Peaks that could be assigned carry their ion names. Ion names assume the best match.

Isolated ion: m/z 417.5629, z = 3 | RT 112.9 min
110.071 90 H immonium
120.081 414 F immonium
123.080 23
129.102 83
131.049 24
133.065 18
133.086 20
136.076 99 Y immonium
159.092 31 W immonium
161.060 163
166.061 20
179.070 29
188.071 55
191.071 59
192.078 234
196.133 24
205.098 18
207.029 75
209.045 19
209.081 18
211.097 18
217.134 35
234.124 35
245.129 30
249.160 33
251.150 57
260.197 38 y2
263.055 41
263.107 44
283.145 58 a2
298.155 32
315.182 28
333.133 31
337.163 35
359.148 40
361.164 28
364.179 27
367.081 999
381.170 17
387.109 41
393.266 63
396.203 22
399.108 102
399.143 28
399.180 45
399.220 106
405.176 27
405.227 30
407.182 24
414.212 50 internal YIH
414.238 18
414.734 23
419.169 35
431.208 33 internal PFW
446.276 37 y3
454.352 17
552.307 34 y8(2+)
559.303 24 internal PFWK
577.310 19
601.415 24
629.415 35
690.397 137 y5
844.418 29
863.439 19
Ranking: {"FYIHPFWKL": "99%"}
Modifications: none; Elemental formula: C67H87N13O11; Calculated monoisotopic mass: 1249.6648 Da; Explained intensity: 25%; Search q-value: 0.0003

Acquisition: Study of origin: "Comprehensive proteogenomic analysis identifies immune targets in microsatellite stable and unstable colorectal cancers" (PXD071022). Organism of origin: Homo sapiens. The peptides were analyzed without enzymatic digestion. Spectra were acquired on Orbitrap Ascend.